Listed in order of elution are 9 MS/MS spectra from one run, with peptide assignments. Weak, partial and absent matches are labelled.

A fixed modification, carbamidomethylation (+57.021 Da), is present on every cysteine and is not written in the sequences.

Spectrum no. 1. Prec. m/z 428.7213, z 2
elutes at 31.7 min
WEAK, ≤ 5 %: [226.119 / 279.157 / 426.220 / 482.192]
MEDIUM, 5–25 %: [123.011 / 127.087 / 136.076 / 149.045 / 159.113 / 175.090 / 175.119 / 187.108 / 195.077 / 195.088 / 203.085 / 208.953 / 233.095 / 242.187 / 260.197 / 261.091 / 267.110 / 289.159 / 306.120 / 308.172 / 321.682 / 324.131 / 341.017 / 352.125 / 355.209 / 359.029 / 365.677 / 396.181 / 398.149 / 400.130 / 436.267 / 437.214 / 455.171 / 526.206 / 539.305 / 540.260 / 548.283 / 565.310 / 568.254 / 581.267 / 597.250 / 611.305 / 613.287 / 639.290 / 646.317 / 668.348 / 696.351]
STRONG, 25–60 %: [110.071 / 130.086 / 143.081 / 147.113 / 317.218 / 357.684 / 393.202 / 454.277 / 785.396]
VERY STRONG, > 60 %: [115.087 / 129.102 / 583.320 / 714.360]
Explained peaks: H immonium 110.071; a2+ 115.087; y1-H2O+ 129.102; y1-NH3+ 130.086; b2+ 143.081; y1+ 147.113; AM-CO internal 175.090; HG internal 195.088; AM internal 203.085; ME-CO internal 233.095; y2-H2O+ 242.187; y2+ 260.197; ME internal 261.091; EH internal 267.110; EHG-H2O internal 306.120; HGL internal 308.172; y3+ 317.218; EHG internal 324.131; y6++ 357.684; y7++ 393.202; MEH internal 398.149; y4-H2O+ 436.267; EHGL internal 437.214; y4+ 454.277; MEHG internal 455.171; y5-H2O+ 565.310; y5+ 583.320; b6+ 597.250; y6-H2O+ 696.351; y6+ 714.360; y7+ 785.396
Potential peptides:
#1 AAMEHGLK	very strong

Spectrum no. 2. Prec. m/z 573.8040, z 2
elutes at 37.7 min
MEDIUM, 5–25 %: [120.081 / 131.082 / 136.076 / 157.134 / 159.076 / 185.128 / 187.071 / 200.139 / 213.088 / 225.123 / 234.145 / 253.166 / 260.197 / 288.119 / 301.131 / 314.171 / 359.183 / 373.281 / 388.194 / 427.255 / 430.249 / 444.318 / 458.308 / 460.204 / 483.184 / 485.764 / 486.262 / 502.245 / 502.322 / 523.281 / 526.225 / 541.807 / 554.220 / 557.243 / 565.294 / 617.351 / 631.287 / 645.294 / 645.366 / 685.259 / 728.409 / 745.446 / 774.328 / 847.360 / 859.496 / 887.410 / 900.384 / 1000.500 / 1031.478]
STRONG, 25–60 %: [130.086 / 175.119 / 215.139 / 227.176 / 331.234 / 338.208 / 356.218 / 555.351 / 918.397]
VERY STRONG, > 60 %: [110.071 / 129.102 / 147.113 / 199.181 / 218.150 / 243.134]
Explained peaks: y1-H2O+ 129.102; y1-NH3+ 130.086; a2+ 131.082; y1+ 147.113; b2+ 159.076; y2+ 260.197; b3+ 288.119; ELL-H2O internal 338.208; ELL internal 356.218; y3+ 373.281; y7++ 430.249; y8-H2O++ 485.764; y8-NH3++ 486.262; y4+ 502.322; y9++ 523.281; prec-NH3++ 565.294; y5+ 617.351; y6+ 745.446; b7+ 774.328; y7+ 859.496; b8+ 887.410; b9+ 1000.500
Potential peptides:
#1 TGENKDELLK	very strong
Probably co-isolated: LLASEEHMSK (2+, m/z 572.79): b2+ 227.176; y2+ 234.145; y4+ 502.245; y5+ 631.287; y7+ 847.360; y8+ 918.397; y9+ 1031.478

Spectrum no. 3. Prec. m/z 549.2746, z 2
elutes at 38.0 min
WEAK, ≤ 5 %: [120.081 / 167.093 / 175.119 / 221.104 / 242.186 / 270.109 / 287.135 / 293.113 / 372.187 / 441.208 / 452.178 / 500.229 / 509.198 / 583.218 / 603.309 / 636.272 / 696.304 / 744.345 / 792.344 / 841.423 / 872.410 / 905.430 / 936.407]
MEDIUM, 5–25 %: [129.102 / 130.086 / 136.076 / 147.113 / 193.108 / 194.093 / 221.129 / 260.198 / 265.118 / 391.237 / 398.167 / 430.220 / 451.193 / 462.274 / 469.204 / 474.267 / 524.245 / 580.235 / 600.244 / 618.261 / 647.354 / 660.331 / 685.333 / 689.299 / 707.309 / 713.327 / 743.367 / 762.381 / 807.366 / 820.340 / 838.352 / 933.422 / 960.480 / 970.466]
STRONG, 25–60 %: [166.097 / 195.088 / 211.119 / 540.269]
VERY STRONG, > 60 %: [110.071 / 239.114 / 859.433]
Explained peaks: H immonium 110.071; y1-H2O+ 129.102; y1-NH3+ 130.086; y1+ 147.113; a2+ 211.119; b2-H2O+ 221.104; b2+ 239.114; y2-H2O+ 242.186; y2+ 260.198; PDG internal 270.109; y3+ 391.237; PDGQ internal 398.167; y8++ 430.220; b4+ 451.193; y4+ 462.274; PDGQA internal 469.204; prec-H2O++ 540.269; PDGQAM internal 600.244; b6-H2O+ 618.261; b6+ 636.272; y6+ 647.354; b7-H2O+ 689.299; b7+ 707.309; y7+ 762.381; b8-H2O+ 820.340; b8+ 838.352; y8-H2O+ 841.423; y8+ 859.433; b9-H2O+ 933.422; y9+ 960.480
Potential peptides:
#1 HTPDGQAMLK	very strong
Probably co-isolated: YEM[Oxidation]GEGIER (2+, m/z 550.24): y1+ 175.119; b2+ 293.113; y4+ 474.267; y5+ 603.309; y6+ 660.331; y7+ 807.366; y8+ 936.407

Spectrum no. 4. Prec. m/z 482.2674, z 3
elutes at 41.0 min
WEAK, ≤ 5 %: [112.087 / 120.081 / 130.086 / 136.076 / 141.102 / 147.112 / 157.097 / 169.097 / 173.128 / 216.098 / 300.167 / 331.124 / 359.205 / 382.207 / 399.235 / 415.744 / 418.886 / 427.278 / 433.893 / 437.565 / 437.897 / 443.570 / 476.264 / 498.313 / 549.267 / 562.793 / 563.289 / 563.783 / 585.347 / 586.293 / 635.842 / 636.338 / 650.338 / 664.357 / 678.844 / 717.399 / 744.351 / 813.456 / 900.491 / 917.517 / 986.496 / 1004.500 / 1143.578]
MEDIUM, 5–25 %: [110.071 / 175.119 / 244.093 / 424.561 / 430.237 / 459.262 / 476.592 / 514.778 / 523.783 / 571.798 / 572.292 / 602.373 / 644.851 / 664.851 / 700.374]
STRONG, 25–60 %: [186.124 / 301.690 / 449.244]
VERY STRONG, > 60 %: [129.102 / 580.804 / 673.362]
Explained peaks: R-NH3 immonium 112.087; a2+ 129.102; b2+ 157.097; y1+ 175.119; GK internal 186.124; NE-CO internal 216.098; NE internal 244.093; GKN internal 300.167; y5++ 301.690; NES internal 331.124; y6++ 359.205; b4-NH3+ 382.207; b4+ 399.235; y7++ 415.744; y3-NH3+ 427.278; y11+++ 430.237; y12+++ 449.244; y8++ 459.262; prec-H2O+++ 476.264; prec-NH3+++ 476.592; y4-NH3+ 498.313; y9-H2O++ 514.778; y9++ 523.783; y10-H2O++ 571.798; y10-NH3++ 572.292; y10++ 580.804; y5-NH3+ 585.347; y5+ 602.373; b12++ 635.842; y11-NH3++ 636.338; y11++ 644.851; y12-H2O++ 664.357; y12-NH3++ 664.851; y12++ 673.362; y6-NH3+ 700.374; y6+ 717.399; y7-NH3+ 813.456; y8-NH3+ 900.491; y8+ 917.517; y10-NH3+ 1143.578
Potential peptides:
#1 VGKNESLDSALRR	very strong

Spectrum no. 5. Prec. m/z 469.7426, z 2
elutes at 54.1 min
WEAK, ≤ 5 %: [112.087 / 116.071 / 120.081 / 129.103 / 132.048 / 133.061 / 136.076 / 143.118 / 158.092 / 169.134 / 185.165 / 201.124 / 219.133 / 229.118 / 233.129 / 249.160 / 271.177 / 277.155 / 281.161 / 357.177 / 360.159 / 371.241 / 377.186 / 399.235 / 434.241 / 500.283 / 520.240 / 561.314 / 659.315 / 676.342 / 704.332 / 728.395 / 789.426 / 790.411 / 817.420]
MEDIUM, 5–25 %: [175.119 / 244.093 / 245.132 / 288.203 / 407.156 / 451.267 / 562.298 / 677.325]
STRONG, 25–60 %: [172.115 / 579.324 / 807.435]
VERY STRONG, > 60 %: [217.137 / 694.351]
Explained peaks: R-NH3 immonium 112.087; Y immonium 136.076; y1-NH3+ 158.092; y1+ 175.119; LD-CO internal 201.124; a2+ 217.137; LD internal 229.118; DQ internal 244.093; b2+ 245.132; YL-CO internal 249.160; y2-NH3+ 271.177; YL internal 277.155; y2+ 288.203; LDQ internal 357.177; b3+ 360.159; DQY internal 407.156; y3-NH3+ 434.241; y3+ 451.267; LDQY internal 520.240; y4-H2O+ 561.314; y4-NH3+ 562.298; y4+ 579.324; y5-H2O+ 676.342; y5-NH3+ 677.325; y5+ 694.351; y6-H2O+ 789.426; y6-NH3+ 790.411; y6+ 807.435
Potential peptides:
#1 MLDQYLR	very strong

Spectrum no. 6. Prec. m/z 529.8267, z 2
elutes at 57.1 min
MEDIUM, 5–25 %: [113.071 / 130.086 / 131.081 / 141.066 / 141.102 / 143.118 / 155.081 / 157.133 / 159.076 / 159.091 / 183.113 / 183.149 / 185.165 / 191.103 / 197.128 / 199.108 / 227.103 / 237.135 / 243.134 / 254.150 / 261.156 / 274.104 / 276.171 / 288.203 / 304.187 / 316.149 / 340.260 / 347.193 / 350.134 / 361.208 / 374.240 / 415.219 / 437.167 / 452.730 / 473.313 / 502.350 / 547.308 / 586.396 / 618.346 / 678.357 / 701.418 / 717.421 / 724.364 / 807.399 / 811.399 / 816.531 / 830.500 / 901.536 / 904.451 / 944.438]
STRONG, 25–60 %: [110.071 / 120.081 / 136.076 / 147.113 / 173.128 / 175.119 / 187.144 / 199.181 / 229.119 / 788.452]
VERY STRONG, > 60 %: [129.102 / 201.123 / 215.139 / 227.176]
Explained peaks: y1-H2O+ 129.102; y1-NH3+ 130.086; y1+ 147.113; a2+ 215.139; b2+ 243.134; y8+ 816.531
Potential peptides:
#1 LEAALITVTK	weak
Probably co-isolated: GVPELDFQR (2+, m/z 530.78): y1+ 175.119; b3+ 254.150; y5+ 678.357; y6+ 807.399; y7+ 904.451

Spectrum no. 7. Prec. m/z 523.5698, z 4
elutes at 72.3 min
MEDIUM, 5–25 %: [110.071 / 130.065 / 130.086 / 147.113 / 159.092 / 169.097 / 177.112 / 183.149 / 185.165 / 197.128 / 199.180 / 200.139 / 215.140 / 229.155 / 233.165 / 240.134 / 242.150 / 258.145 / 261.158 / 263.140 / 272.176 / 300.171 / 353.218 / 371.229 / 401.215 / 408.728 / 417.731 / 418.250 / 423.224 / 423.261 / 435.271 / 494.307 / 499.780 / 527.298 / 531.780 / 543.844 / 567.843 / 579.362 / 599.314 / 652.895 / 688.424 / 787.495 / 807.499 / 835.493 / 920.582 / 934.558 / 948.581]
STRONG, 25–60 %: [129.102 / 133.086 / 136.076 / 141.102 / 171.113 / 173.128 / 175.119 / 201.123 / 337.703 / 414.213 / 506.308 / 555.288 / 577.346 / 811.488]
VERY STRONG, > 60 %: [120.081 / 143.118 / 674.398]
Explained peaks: H immonium 110.071; F immonium 120.081; PA-CO internal 141.102; a2+ 143.118; PA internal 169.097; b2+ 171.113; SL-CO internal 173.128; y1+ 175.119; VP internal 197.128; SL internal 201.123; FI-CO internal 233.165; b3-H2O+ 240.134; b3+ 258.145; FI internal 261.158; y6++ 337.703; b4-H2O+ 353.218; b4+ 371.229; y3+ 435.271; y4+ 506.308; b10++ 543.844; y5+ 577.346; b11++ 579.362; b12++ 652.895; y6+ 674.398; PIRHLA internal 688.424; y14++ 811.488; y8+ 934.558
Potential peptides:
#1 AVSLVPIRHLAFIPAAFLR	very strong

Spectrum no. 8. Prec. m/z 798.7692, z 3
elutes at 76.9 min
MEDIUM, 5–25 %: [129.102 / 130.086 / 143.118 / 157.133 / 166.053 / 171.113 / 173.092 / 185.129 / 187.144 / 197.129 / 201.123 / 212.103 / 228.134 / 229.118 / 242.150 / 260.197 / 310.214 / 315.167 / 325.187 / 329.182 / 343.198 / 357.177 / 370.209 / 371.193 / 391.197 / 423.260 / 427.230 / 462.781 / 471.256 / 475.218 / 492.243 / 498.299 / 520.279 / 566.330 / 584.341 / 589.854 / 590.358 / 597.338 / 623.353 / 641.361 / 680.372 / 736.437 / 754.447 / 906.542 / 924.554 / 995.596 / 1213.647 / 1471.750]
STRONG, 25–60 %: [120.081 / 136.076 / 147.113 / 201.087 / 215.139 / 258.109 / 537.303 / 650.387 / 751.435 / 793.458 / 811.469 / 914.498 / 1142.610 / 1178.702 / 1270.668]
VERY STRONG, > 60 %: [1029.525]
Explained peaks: y1-H2O+ 129.102; y1-NH3+ 130.086; Y immonium 136.076; IG-CO internal 143.118; y1+ 147.113; IA-CO internal 157.133; IG internal 171.113; AE-CO internal 173.092; IA internal 185.129; a2+ 187.144; b2-H2O+ 197.129; AE internal 201.087; LD-CO internal 201.123; b2+ 215.139; IN internal 228.134; LD internal 229.118; IGA internal 242.150; AEG internal 258.109; y2+ 260.197; b3-H2O+ 310.214; TIN internal 329.182; TIGA internal 343.198; GALD internal 357.177; IGAQ internal 370.209; GIAE internal 371.193; INY internal 391.197; y3+ 423.260; YTIN internal 492.243; y4-NH3+ 520.279; y4+ 537.303; b6-H2O+ 566.330; b6+ 584.341; b7-H2O+ 623.353; b7+ 641.361; y5+ 650.387; b8-H2O+ 736.437; y6+ 751.435; b8+ 754.447; b9-H2O+ 793.458; b9+ 811.469; b10-H2O+ 906.542; y7+ 914.498; b10+ 924.554; b11+ 995.596; y8+ 1029.525; y9+ 1142.610; y10+ 1213.647; y11+ 1270.668
Potential peptides:
#1 ITIGAQGLGIAEGALDYTINYIK	very strong

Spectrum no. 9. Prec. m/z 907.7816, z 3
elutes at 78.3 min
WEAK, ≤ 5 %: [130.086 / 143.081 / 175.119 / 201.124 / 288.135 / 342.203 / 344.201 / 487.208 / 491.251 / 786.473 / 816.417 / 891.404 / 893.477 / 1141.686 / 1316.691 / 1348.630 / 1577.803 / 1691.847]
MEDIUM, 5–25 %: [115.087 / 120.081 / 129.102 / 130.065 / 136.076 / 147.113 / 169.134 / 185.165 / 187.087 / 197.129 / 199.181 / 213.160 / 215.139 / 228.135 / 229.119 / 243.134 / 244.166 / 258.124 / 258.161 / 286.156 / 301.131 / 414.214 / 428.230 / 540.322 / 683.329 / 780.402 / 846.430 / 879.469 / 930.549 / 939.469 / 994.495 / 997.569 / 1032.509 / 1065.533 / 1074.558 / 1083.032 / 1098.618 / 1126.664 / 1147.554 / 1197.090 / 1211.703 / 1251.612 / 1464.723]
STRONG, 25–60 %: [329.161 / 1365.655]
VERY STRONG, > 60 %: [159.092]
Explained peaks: a2+ 115.087; F immonium 120.081; y1-H2O+ 129.102; y1-NH3+ 130.086; b2+ 143.081; y1+ 147.113; W immonium 159.092; LV-CO internal 185.165; VE-CO internal 201.124; LV internal 213.160; NL internal 228.135; VE internal 229.119; AW internal 258.124; WV-CO internal 258.161; WV internal 286.156; TW internal 288.135; WN internal 301.131; b3+ 329.161; WNL internal 414.214; b4+ 428.230; WWN internal 487.208; y11++ 683.329; y6+ 780.402; y14++ 846.430; y7+ 879.469; y15++ 939.469; y8+ 994.495; y16++ 1032.509; y9+ 1065.533; y17++ 1083.032; y18++ 1147.554; y19++ 1197.090; y10+ 1251.612; y11-NH3+ 1348.630; y11+ 1365.655; y12+ 1464.723; y13+ 1577.803; y14+ 1691.847
Potential peptides:
#1 AAWVETWWNLVNWADVSQRFDK	very strong

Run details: Peptides were generated by digestion with trypsin. Note that the data were acquired on Orbitrap Exploris 480 with HCD fragmentation.